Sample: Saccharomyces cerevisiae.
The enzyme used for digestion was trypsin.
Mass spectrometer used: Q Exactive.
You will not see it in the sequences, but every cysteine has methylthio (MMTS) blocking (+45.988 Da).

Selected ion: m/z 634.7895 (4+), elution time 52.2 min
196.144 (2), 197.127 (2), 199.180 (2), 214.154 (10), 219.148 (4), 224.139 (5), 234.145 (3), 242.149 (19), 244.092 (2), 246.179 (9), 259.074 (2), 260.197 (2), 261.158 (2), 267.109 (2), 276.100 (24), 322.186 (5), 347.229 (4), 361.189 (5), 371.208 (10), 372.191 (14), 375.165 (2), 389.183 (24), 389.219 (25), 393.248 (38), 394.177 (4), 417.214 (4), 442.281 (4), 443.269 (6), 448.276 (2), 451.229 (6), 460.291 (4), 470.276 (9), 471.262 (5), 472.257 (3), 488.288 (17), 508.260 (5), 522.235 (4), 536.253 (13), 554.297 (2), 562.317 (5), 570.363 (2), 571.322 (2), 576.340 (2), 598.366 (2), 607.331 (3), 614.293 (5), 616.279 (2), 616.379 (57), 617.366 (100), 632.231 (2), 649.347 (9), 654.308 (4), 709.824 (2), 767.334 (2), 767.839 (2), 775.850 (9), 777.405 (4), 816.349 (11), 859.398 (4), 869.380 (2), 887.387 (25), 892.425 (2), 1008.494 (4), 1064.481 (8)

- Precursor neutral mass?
  That works out to 2535.129 Da: (m/z − 1.00728) × 4.

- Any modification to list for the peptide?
  No, none to report.

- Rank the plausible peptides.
    ALHEYSDAVNEDKGDDQSNTSLK (0.99)

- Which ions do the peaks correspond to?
  y2 +LK at 260.197; y3 +S at 347.229; y4 +T at 448.276; y5 +N at 562.317; y6 +S at 649.347; y7 +Q at 777.405; y8 +D at 892.425; y10 +GD at 1064.481; y12++ +DK at 654.308; y14++ +NE at 775.850; b3 +ALH at 322.186; b4 +E at 451.229; b5 +Y at 614.293; b7 +SD at 816.349; b8 +A at 887.387; y13-H2O++ at 709.824; y14-NH3++ at 767.334; b8-H2O at 869.380; a8 at 859.398; y14-NH3++ isotope at 767.839